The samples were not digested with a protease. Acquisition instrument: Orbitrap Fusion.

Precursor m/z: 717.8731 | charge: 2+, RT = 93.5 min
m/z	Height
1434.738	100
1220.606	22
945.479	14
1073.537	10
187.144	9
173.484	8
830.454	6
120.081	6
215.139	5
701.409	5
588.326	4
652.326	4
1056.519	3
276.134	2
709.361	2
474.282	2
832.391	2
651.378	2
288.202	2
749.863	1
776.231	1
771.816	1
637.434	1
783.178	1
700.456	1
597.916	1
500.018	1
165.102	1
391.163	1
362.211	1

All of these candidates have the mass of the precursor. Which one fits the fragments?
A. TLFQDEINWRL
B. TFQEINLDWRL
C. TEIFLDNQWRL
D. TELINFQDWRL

Option A: TLFQDEINWRL. In terms of matched b and y ions, the counts are 11 for A, 3 for B, 3 for C and 3 for D.

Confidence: 0.99
Fragment assignments: 288.202 = y2, 474.282 = y3, 588.326 = y4, 701.409 = y5, 830.454 = y6, 945.479 = y7, 1073.537 = y8, 1220.606 = y9, 215.139 = b2, 362.211 = b3, 652.326 = b10 2+, 1056.519 = y8-NH3, 187.144 = a2, 709.361 = precursor-NH3 2+, 1434.738 = precursor, 276.134 = internal-FQ, 391.163 = internal-FQD, 120.081 = imm. F